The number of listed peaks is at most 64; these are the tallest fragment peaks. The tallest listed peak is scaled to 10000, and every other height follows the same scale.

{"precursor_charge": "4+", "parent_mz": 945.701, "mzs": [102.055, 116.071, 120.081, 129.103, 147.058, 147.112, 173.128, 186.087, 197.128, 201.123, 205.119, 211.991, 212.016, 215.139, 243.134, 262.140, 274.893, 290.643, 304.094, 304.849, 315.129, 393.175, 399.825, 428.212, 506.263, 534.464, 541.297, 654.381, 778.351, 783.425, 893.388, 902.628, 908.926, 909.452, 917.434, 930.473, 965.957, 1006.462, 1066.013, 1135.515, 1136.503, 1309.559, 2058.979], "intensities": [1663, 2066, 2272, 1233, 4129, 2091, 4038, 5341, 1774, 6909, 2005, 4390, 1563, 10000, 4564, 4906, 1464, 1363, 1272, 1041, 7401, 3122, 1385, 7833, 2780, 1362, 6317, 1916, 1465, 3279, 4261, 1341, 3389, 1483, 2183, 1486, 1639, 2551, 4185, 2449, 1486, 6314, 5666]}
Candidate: EIPEEYKEQAEELRNSLIEAVC[+71.0371]ELDE[+14.0157]ELMDK
Probability: 0.20
Runners-up: EIPEEYKEQAEELRNSLIEAVC[+71.0371]ELDEE[+14.0157]LMDK (confidence 0.20)
The fragments leave the site open.
Observed mass: 3778.775 Da
Ions assigned under the best match: 102.055: a1, 129.103: y1-H2O, 147.112: y1, 215.139: a2, 243.134: b2, 262.140: y2, 393.175: y3, 506.263: y4, 778.351: y6, 893.388: y7, 908.926: y15-H2O++, 1006.462: y8, 1135.515: y9, 1309.559: y10, 2058.979: b17

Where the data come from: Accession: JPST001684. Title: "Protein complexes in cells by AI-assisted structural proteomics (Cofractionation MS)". Biological source: Bacillus subtilis subsp. subtilis str. 168. Sample details: strain: 168. Enzymatic digestion was performed using trypsin. Instrument = Q Exactive.